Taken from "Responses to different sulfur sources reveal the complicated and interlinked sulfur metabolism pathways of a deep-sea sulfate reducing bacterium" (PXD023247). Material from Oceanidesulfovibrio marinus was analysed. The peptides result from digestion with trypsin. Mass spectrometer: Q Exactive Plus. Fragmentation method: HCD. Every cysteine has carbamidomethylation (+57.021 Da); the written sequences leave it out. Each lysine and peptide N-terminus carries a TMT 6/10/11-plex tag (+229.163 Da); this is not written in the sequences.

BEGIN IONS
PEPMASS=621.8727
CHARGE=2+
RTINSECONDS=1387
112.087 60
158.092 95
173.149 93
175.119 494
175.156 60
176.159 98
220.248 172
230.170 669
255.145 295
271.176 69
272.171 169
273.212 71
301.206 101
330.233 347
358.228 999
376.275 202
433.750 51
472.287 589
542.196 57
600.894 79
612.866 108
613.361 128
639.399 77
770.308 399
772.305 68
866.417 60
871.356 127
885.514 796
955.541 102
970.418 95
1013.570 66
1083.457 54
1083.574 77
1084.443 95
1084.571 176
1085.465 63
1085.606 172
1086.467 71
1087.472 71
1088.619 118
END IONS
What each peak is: 175.12 y1, 885.51 y9, 358.23 b1, 639.40 b4, 955.54 b8, 158.09 y1-NH3, 271.18 y2-NH3, 330.23 a1, 612.87 prec-H2O(2+), 613.36 prec-NH3(2+), 112.09 imm(R-NH3), 230.17 intact tag
Peptide matches: {"QPALTGSALR": "90%"}
Chemical formula: C51[13C]4H96N15[15N]O16
Calculated mass: 1241.7295 Da
Mass error: +1.1 ppm
Share of listed intensity explained: 51%
Bonds covered: 4 of 9
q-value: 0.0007
Protein: Cytidine deaminase (DQK91_14575, A0A6P1ZG99)
Position in protein: 303-312
Taxon: Oceanidesulfovibrio marinus